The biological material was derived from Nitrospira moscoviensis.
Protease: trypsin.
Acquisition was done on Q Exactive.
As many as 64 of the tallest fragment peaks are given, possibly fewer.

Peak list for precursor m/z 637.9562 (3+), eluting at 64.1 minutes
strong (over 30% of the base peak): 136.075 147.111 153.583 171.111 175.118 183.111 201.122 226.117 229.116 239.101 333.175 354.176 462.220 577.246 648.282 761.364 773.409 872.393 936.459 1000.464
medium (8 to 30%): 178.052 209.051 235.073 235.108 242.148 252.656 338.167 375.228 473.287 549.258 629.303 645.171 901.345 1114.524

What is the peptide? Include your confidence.
  LDFSSM[Oxidation]TPQQLADEGEK [secure]

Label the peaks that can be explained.
147.111 -> y1, 201.122 -> a2, 226.117 -> int PQ, 229.116 -> b2, 235.073 -> int SM[Oxidation], 235.108 -> int FS, 242.148 -> int QL, 333.175 -> y3, 354.176 -> int PQQ, 462.220 -> y4, 549.258 -> y10-NH3²⁺, 577.246 -> y5, 648.282 -> y6, 761.364 -> y7, 872.393 -> y8-NH3, 1000.464 -> y9-NH3, 1114.524 -> y10

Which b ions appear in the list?
b2.